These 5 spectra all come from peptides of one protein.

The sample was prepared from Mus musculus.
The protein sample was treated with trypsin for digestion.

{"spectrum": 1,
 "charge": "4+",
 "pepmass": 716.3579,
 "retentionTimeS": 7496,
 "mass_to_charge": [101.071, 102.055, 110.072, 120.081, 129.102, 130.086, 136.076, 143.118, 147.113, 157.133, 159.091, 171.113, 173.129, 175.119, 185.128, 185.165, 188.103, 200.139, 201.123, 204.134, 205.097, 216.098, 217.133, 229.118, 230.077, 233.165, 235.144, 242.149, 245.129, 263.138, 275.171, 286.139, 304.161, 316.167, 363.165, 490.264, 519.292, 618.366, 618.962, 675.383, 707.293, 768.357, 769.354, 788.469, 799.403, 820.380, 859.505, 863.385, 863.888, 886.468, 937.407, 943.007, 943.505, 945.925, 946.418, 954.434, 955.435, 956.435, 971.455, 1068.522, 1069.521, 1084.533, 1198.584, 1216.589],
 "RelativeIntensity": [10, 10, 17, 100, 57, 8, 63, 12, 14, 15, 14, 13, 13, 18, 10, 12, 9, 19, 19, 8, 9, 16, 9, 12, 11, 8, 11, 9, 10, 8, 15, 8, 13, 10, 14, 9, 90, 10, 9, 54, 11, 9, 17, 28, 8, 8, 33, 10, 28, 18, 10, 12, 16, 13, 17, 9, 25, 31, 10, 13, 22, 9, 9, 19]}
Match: FGSSVAHLGDLNQDGYNDIAIGVPFAGK
Assignment confidence: 99%
Assigned peaks: y1+ (147.113) | y2+ (204.134) | y3+ (275.171) | y5+ (519.292) | y6+ (618.366) | y7+ (675.383) | y8+ (788.469) | y9+ (859.505) | b2+ (205.097) | b8+ (799.403) | b10+ (971.455) | b11+ (1084.533) | b12+ (1198.584) | y1-H2O+ (129.102) | y1-NH3+ (130.086) | b18-NH3++ (937.407) | int. VA-CO (143.118) | int. IA-CO (157.133) | int. VA (171.113) | int. IA (185.128) | int. DL-CO (201.123) | int. PF-CO (217.133) | int. DL (229.118) | int. ND (230.077) | int. AIG (242.149) | int. PF (245.129) | int. LGD (286.139) | int. PFA (316.167) | Imm-Q (101.071) | Imm-H (110.072) | Imm-F (120.081) | Imm-Y (136.076)

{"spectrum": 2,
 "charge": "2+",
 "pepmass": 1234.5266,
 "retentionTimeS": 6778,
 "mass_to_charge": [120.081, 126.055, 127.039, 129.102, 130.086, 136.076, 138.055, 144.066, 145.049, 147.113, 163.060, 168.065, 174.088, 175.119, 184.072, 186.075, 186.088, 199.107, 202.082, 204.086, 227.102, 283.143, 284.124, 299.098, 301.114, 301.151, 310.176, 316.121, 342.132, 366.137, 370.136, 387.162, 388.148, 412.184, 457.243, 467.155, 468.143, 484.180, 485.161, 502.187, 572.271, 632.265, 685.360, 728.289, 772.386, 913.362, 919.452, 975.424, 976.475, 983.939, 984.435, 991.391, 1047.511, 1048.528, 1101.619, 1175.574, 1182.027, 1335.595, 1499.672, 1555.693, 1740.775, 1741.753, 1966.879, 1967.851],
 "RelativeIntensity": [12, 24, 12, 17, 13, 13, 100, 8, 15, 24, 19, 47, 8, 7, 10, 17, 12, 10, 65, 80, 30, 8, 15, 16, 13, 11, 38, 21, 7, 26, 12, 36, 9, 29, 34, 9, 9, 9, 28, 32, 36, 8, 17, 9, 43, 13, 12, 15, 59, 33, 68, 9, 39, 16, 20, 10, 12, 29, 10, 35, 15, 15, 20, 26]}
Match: NSNADPEGQGYC[Carbamidomethyl]QAGFSLDFYK
Assignment confidence: 99%
Assigned peaks: y1+ (147.113) | y2+ (310.176) | y3+ (457.243) | y4+ (572.271) | y5+ (685.360) | y6+ (772.386) | y7+ (919.452) | y8+ (976.475) | y9+ (1047.511) | y10+ (1175.574) | y11+ (1335.595) | y13+ (1555.693) | y15+ (1740.775) | y17+ (1966.879) | y17++ (983.939) | b2+ (202.082) | b3+ (316.121) | b4+ (387.162) | b5+ (502.187) | b7+ (728.289) | b9+ (913.362) | y1-H2O+ (129.102) | y1-NH3+ (130.086) | y17-NH3++ (975.424) | b2-H2O+ (184.072) | b3-NH3+ (299.098) | b4-NH3+ (370.136) | b5-H2O+ (484.180) | b5-NH3+ (485.161) | a2+ (174.088) | int. NA (186.088) | int. PE-CO (199.107) | int. PE (227.102) | int. ADP (284.124) | int. NAD (301.114) | int. SNAD (388.148) | int. PEGQ (412.184) | int. PEGQGY (632.265) | Imm-F (120.081) | Imm-Y (136.076) | y17++ isotope (984.435)

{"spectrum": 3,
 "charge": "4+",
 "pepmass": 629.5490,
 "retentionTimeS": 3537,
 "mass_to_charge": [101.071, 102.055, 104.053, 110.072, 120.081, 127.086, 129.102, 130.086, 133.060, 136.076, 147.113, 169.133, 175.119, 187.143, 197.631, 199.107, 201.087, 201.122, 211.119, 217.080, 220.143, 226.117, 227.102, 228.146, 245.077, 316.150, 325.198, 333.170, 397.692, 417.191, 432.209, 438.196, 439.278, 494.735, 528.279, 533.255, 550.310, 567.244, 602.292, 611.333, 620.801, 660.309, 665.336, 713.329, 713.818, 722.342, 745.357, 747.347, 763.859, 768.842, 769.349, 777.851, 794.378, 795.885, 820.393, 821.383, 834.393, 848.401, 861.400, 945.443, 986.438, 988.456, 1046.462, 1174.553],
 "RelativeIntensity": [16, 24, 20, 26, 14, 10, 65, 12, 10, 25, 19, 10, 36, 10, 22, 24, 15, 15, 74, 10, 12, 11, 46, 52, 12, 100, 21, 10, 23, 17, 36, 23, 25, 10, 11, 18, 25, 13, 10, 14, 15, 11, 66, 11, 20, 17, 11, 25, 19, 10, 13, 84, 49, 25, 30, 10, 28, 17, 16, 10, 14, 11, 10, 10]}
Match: ARPPQDEMTDREQLTSDKTPEA
Assignment confidence: 99%
Assigned peaks: y3+ (316.150) | y4+ (417.191) | y6+ (660.309) | y7+ (747.347) | y8+ (848.401) | y13++ (745.357) | y14++ (795.885) | y15++ (861.400) | b2+ (228.146) | b3+ (325.198) | b5+ (550.310) | b6+ (665.336) | b6++ (333.170) | b7+ (794.378) | b7++ (397.692) | b12++ (713.818) | b13++ (777.851) | b14++ (834.393) | y2-H2O+ (201.087) | b2-NH3+ (211.119) | b13-H2O++ (768.842) | b13-NH3++ (769.349) | int. TP (199.107) | int. TD (217.080) | int. PQ (226.117) | int. PE (227.102) | int. DE (245.077) | int. TSDK (432.209) | int. PPQD (438.196) | int. PPQDE (567.244) | Imm-Q (101.071) | Imm-E (102.055) | Imm-M (104.053)

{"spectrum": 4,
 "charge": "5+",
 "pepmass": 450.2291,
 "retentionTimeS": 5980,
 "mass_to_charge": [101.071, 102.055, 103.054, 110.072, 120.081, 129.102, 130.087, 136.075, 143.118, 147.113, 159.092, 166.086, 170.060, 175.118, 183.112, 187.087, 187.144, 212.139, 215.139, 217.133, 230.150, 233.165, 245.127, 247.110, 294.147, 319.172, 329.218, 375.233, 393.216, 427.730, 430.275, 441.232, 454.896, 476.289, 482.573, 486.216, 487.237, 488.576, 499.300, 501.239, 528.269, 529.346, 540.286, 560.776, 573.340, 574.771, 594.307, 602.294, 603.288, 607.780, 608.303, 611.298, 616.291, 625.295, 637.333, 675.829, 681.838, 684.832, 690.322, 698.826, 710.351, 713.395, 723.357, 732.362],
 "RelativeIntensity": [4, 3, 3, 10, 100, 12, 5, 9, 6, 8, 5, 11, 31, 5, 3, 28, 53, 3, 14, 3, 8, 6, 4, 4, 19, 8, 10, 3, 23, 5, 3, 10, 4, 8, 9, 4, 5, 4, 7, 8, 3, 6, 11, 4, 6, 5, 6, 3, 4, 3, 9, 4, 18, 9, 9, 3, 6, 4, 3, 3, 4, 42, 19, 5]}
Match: TLFLHNHQSHFTFPFVM[Oxidation]K
Assignment confidence: 99%
Assigned peaks: y1+ (147.113) | y2+ (294.147) | y3+ (393.216) | y4+ (540.286) | y5+ (637.333) | y5++ (319.172) | b2+ (215.139) | b10++ (608.303) | b11++ (681.838) | b11+++ (454.896) | b12++ (732.362) | b12+++ (488.576) | y1-H2O+ (129.102) | y1-NH3+ (130.087) | y2-CH4SO+ (230.150) | y3-CH4SO+ (329.218) | y4-CH4SO+ (476.289) | y5-CH4SO+ (573.340) | b12-H2O++ (723.357) | a2+ (187.144) | int. FP-CO (217.133) | int. FP (245.127) | int. VM[Oxidation] (247.110) | Imm-Q (101.071) | Imm-H (110.072) | Imm-F (120.081)

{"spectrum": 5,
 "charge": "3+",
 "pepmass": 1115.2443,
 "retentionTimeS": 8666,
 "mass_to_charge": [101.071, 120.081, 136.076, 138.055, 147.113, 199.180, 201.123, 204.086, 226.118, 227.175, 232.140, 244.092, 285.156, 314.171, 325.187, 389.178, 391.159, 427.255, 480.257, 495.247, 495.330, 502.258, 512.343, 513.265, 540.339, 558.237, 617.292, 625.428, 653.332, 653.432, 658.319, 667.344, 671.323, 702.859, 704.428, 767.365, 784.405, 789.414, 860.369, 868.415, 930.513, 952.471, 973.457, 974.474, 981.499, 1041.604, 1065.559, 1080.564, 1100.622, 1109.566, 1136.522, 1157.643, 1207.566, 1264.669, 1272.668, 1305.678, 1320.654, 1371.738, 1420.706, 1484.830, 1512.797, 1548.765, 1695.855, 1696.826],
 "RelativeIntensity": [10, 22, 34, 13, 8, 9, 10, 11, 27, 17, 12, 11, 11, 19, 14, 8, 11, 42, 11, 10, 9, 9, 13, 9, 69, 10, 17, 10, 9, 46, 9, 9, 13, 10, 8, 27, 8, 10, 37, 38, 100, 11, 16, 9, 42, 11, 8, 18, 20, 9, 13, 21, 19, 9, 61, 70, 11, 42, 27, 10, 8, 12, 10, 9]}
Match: EVGQVYLYLQASALLFQDPQVLTGTETFGR
Assignment confidence: 99%
Assigned peaks: y2+ (232.140) | y4+ (480.257) | y7+ (767.365) | y8+ (868.415) | y9+ (981.499) | y10+ (1080.564) | y12+ (1305.678) | y13+ (1420.706) | y14+ (1548.765) | b5+ (513.265) | b7+ (789.414) | b8+ (952.471) | b9+ (1065.559) | b6-H2O+ (658.319) | a2+ (201.123) | parent-NH3+++ (1109.566) | int. VGQ (285.156) | int. PQV (325.187) | int. FQD (391.159) | Imm-Q (101.071) | Imm-F (120.081) | Imm-Y (136.076)

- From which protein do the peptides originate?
  Integrin alpha-8 (Itga8, A2ARA8).

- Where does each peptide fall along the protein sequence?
  NSNADPEGQGYCQAGFSLDFYK (188-209), EVGQVYLYLQASALLFQDPQVLTGTETFGR (355-384), FGSSVAHLGDLNQDGYNDIAIGVPFAGK (385-412), TLFLHNHQSHFTFPFVMK (555-572), ARPPQDEMTDREQLTSDKTPEA (1041-1062).

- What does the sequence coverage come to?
  The sequence coverage is 120 of 1062 residues, equal to 11%.